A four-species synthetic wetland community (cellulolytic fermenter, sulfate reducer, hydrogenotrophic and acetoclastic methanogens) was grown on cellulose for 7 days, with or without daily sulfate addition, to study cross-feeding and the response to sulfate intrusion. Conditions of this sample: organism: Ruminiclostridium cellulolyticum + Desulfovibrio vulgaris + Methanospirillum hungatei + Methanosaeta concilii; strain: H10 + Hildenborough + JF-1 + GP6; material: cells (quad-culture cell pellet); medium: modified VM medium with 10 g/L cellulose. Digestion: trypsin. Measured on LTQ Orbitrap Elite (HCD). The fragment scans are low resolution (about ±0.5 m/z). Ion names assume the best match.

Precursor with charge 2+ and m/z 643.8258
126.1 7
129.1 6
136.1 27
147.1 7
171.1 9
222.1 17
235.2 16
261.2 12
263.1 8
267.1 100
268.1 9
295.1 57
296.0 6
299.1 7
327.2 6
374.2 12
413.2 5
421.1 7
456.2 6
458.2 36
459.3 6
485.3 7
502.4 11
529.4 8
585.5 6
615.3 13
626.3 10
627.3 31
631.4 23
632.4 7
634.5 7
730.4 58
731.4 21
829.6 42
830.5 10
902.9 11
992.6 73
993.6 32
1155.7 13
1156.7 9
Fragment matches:
147.1  y1+
261.2  y3+
374.2  y4+
502.4  y5+
631.4  y6+
730.4  y7+
829.6  y8+
992.6  y9+
1155.7  y10+
295.1  b2+
458.2  b3+
129.1  y1-H2O+
485.3  y5-NH3+
267.1  a2+
529.4  a4+
136.1  Imm-Y
459.3  b3+ 13C
632.4  y6+ 13C
731.4  y7+ 13C
830.5  y8+ 13C
993.6  y9+ 13C
1156.7  y10+ 13C
Rank 1: MYYVVEQLGGK, 99%
Modified residues: none; Theoretical neutral mass: 1285.6377 Da; From protein: Carbohydrate-binding, CenC-like protein (Ccel_0881, B8I8M0); Residues: 313-323; Organism: Ruminiclostridium cellulolyticum; Residues the ladder does not order: none